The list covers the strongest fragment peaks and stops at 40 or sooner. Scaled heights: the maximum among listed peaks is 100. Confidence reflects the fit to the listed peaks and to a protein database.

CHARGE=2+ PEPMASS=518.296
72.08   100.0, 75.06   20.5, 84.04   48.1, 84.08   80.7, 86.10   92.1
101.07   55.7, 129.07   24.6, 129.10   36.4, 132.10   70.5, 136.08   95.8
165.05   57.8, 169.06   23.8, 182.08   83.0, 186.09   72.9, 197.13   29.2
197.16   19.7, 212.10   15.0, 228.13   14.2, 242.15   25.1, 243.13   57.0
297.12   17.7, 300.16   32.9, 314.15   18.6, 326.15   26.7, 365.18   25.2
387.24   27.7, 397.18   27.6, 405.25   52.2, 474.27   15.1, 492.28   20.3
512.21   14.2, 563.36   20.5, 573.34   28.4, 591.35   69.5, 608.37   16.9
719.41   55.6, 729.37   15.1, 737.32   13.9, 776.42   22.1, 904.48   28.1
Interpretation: KYLSVQGQL, probability 99%
Calculated mass: 1034.5760 Da
Cleavages seen: 6 of 8
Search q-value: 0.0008
Taxon: Homo sapiens
Precursor neutral mass: 1034.577 Da
What each peak is: 132.10 y1, 405.25 b3, 492.28 b4, 591.35 b5, 719.41 b6, 776.42 b7, 904.48 b8, 242.15 y2-H2O, 243.13 y2-NH3, 300.16 y3-NH3, 387.24 b3-H2O, 474.27 b4-H2O, 573.34 b5-H2O, 563.36 a5, 186.09 internal QG, 228.13 internal VQ, 314.15 internal QGQ, 72.08 imm V, 84.04 imm Q-NH3, 84.08 imm K-NH3, 86.10 imm L/I, 101.07 imm Q, 136.08 imm Y

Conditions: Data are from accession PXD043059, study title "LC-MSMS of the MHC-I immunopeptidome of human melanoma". Derived from Homo sapiens. Sample conditions: extract: MHC class I immunoprecipitated peptides. Which protease was used? None; the peptides were measured undigested. What were the spectra measured on? orbitrap.